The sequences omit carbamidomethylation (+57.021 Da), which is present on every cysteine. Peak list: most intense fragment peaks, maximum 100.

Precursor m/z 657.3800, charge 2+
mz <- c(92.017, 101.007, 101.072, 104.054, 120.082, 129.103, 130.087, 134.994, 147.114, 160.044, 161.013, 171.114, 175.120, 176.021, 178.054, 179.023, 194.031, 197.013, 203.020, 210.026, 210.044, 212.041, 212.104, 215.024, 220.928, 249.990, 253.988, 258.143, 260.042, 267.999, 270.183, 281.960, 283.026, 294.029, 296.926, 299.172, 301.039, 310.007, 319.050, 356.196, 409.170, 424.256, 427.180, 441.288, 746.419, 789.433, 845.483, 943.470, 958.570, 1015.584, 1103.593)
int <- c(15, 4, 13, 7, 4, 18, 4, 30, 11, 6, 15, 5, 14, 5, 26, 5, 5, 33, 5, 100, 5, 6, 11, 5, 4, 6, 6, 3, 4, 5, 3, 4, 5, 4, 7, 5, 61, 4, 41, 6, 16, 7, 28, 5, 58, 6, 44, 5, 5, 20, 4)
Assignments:
- 175.120: y1 +R
- 746.419: y8
- 845.483: y9 +V
- 958.570: y10 +L
- 1015.584: y11 +G
- 171.114: b2 +LG
- 299.172: b3 +Q
- 356.196: b4 +G
- 258.143: internal VGT
- 270.183: internal GLV
- 101.072: immonium Q
Interpretation: LGQGLVGTIAASAR
Conf.: strong
Competing matches: none
PTMs: none
Theoretical neutral mass: 1312.7463 Da
Share of listed intensity explained: 25%
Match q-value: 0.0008
Precursor neutral mass: 1312.745 Da
Residues whose order the peaks leave open: L1-G2, G7-A13

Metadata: Digestion enzyme: trypsin. MS instrument: Q Exactive.